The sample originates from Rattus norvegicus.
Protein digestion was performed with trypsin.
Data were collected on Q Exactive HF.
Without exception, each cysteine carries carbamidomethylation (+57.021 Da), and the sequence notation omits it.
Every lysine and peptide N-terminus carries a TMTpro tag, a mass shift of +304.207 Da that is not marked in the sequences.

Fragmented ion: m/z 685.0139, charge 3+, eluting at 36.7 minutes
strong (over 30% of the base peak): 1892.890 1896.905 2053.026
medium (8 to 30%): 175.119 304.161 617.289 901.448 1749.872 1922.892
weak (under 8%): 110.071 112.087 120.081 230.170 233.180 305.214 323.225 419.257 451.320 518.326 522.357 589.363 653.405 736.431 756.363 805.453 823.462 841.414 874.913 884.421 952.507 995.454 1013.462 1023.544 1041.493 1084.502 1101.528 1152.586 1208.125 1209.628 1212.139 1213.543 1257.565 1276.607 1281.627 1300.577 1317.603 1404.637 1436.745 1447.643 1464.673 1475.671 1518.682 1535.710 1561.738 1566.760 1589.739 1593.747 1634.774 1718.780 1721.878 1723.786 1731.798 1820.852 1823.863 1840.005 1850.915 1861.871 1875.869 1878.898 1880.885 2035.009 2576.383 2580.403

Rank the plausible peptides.
NVAFSEAEGARPSEER
Estimated confidence: 0.99

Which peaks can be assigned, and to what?
immonium R-NH3 112.087 | immonium F 120.081 | y1 175.119 | y2 304.161 | intact tag 305.214 | b1 419.257 | b2 518.326 | b3 589.363 | y5 617.289 | b4 736.431 | y6-NH3 756.363 | b5-H2O 805.453 | b5 823.462 | y8-NH3 884.421 | y8 901.448 | b6 952.507 | y9-NH3 1013.462 | b7 1023.544 | y10-NH3 1084.502 | y10 1101.528 | b8 1152.586 | y11-NH3 1213.543 | y12-NH3 1300.577 | y12 1317.603 | b11 1436.745 | y13-NH3 1447.643 | y13 1464.673 | y14-NH3 1518.682 | y14 1535.710 | y15 1634.774 | a14 1721.878 | b14 1749.872 | precursor 2053.026